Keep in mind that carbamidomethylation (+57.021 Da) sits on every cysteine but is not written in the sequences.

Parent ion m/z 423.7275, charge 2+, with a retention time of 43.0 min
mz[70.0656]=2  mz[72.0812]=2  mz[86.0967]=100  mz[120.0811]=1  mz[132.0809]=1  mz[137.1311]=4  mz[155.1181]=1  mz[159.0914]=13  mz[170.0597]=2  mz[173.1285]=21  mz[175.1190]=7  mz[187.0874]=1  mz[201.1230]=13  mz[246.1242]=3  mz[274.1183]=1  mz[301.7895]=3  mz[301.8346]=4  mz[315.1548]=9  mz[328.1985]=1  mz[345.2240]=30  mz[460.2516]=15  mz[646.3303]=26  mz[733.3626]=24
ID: ISWDGLR
Conf.: 99%
Calculated mass: 845.4396 Da
Mass error: +1.1 ppm
Matched intensity: 92%
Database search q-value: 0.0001
Source protein: Amidase domain-containing protein (SMACR_07005, A0A8S8ZT19)
Species: Sordaria macrospora
Neutral mass: 845.440 Da
Residues whose order the peaks leave open: G5-L6
Fragment ions: 175.1190 y1+; 345.2240 y3+; 460.2516 y4+; 646.3303 y5+; 733.3626 y6+; 201.1230 b2+; 328.1985 y3-NH3+; 315.1548 y5-NH3++; 173.1285 a2+; 246.1242 internal SW-CO; 274.1183 internal SW; 86.0967 immonium L/I; 159.0914 immonium W

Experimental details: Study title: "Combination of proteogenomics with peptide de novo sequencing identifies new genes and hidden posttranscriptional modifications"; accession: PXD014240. Taxonomy: Sordaria macrospora. Experimental condition: strain: R19027 (wild type); genotype: wild type; genome: PRJNA391581; material: mycelium; time: 7 days; medium: BMM liquid medium; method: trypsin digestion, pH 8. Protease used: trypsin.